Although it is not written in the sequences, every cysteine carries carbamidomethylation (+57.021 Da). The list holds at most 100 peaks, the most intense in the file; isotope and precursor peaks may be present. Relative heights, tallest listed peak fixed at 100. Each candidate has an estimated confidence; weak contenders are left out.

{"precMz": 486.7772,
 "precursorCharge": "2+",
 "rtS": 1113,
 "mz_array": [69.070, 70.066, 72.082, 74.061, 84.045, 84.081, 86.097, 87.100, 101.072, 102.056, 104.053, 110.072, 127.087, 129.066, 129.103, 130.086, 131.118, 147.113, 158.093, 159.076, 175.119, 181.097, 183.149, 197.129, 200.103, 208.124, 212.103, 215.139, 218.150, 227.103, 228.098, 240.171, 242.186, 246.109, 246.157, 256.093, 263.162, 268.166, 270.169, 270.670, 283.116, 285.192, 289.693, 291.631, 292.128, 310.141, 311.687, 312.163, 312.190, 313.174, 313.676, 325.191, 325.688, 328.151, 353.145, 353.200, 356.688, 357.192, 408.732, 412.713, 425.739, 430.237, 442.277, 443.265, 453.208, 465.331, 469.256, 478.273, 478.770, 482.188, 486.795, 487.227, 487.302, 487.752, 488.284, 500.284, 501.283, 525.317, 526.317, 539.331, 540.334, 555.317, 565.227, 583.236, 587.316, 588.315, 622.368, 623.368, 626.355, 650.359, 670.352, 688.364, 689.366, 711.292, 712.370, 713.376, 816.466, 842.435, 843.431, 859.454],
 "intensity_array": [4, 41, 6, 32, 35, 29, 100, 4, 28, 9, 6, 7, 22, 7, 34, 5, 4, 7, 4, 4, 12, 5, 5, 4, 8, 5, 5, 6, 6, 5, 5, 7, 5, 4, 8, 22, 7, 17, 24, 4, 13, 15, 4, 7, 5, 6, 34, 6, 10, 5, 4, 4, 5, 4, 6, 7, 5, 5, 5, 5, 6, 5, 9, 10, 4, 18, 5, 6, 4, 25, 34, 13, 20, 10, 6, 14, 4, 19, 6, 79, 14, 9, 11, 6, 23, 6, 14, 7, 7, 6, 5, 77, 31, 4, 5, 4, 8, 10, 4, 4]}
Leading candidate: LK(carb)TSGPGAAK
Match confidence: 90%
Modifications: carbamylation on K2 | Elemental formula: C41H73N13O14 | Precursor error: -0.2 ppm | Explained intensity: 40% | Neutral mass: 971.540 Da | Order taken from the database: P6-A8
Fragment assignments:
* 70.066 = immonium P
* 74.061 = immonium T
* 84.081 = immonium K-NH3
* 86.097 = immonium L/I
* 87.100 = immonium L/I M+1
* 129.103 = y1-H2O
* 130.086 = y1-NH3
* 147.113 = y1
* 200.103 = internal-GAA
* 212.103 = internal-GPG
* 218.150 = y2
* 228.098 = internal-TSG-H2O
* 246.109 = internal-TSG
* 268.166 = b2-NH3
* 285.192 = b2
* 430.237 = y9^2+
* 443.265 = y5
* 500.284 = y6
* 501.283 = y6 M+1
* 587.316 = y7
* 588.315 = y7 M+1
* 670.352 = y8-H2O
* 688.364 = y8
* 689.366 = y8 M+1
* 842.435 = y9-NH3
* 843.431 = y9-NH3 M+1

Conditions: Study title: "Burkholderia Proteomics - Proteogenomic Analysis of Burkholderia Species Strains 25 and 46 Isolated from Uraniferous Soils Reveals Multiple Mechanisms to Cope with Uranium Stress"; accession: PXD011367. This sample is of Burkholderia sp. H5.7(2011) origin. Sample details: strain: SRS-46; genome: SAMN08567954; material: cells; treatment: untreated (no uranium); dose: 0 µM uranium; time: 1 day; medium: 4 M medium with 0.04% yeast extract. Enzyme: trypsin. The instrument was Q Exactive.